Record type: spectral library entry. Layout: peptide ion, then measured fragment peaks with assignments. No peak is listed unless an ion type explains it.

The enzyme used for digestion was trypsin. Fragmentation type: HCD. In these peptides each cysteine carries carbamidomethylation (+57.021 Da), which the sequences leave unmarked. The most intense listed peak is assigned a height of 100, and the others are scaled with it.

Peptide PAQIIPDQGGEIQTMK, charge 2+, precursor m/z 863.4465
129.102 ... 4 (y1-H2O)
130.085 ... 2 (y1-NH3)
141.102 ... 4 (a2)
147.113 ... 4 (y1)
169.097 ... 7 (b2)
185.092 ... 2 (int PD-CO)
200.104 ... 5 (int AQ)
213.087 ... 3 (int PD)
214.155 ... 4 (int QI-CO)
242.150 ... 10 (int QI)
269.162 ... 5 (a3)
278.155 ... 3 (y2)
297.156 ... 100 (b3)
313.187 ... 5 (int AQI)
341.145 ... 5 (int PDQ)
355.234 ... 4 (int QII)
357.176 ... 4 (int GGEI)
379.203 ... 3 (y3)
382.246 ... 18 (a4)
410.240 ... 66 (b4)
490.232 ... 4 (y4-NH3)
495.331 ... 12 (a5)
507.257 ... 5 (y4)
523.325 ... 11 (b5)
584.232 ... 7 (int PDQGGE)
620.350 ... 6 (y5)
991.490 ... 10 (y9)
1106.506 ... 5 (y10)
1203.565 ... 79 (y11)
1316.653 ... 14 (y12)
Probability correct: 0.99

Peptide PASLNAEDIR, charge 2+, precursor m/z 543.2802
84.045 ... 21 (imm E-H2O)
86.097 ... 93 (imm L/I)
87.056 ... 8 (imm N)
102.056 ... 15 (imm E)
112.087 ... 6 (imm R-NH3)
141.102 ... 66 (a2)
169.097 ... 55 (b2)
173.129 ... 16 (int SL-CO)
175.119 ... 39 (y1)
183.113 ... 9 (int SL-H2O)
186.087 ... 13 (int NA)
201.124 ... 14 (int SL)
228.134 ... 8 (a3)
229.119 ... 8 (int DI)
238.118 ... 8 (b3-H2O)
256.129 ... 34 (b3)
271.175 ... 6 (y2-NH3)
288.203 ... 100 (y2)
403.229 ... 6 (y3)
603.315 ... 12 (y5)
700.332 ... 7 (y6-NH3)
717.352 ... 27 (y6)
830.438 ... 12 (y7)
917.469 ... 41 (y8)
988.507 ... 31 (y9)
Probability correct: 0.90